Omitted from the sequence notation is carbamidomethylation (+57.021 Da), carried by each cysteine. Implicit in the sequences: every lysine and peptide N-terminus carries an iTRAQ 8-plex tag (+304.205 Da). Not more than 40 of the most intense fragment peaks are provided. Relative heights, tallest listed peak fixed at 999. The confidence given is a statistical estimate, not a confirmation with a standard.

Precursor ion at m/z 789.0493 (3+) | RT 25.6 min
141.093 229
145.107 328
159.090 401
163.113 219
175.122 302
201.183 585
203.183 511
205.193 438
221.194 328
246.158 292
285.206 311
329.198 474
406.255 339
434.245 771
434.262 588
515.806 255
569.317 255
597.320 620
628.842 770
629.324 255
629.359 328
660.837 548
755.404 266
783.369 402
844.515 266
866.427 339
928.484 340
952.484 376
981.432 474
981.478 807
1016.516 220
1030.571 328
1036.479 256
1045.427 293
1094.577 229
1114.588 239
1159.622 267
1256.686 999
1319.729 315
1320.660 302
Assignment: EYWM[Oxidation]DPEGEM[Oxidation]KPGR (90%)
PTMs: oxidation on M4 and oxidation on M10
Formula: C89[13C]14H157N25[15N]2O32S2
Monoisotopic mass: 2364.1340 Da
Mass error: -3.3 ppm
Matched intensity: 28%
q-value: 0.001
Protein match: Activated RNA polymerase II transcriptional coactivator p15 (FBXO28, A0ABI7YI93)
Location: 273-286
Organism: Felis catus
Order not fixed by the main ion series: W3-D5, P6-E7, G8-K11, P12-G13
Peak assignments:
ion	m/z
imm. W	159.090
y1+	175.122
y3+	329.198
a1+	406.255
b1+	434.262
a2+	569.317
b2+	597.320
y9++	660.837
a3+	755.404
precursor-NH3+++	783.369
y7+	1094.577

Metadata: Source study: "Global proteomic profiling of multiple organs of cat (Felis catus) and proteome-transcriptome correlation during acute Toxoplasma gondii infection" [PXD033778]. Sampled organism(s): Felis catus. Experimental condition: time: 7 days post-infection. Digestion enzyme: trypsin. MS/MS acquired on TripleTOF 5600.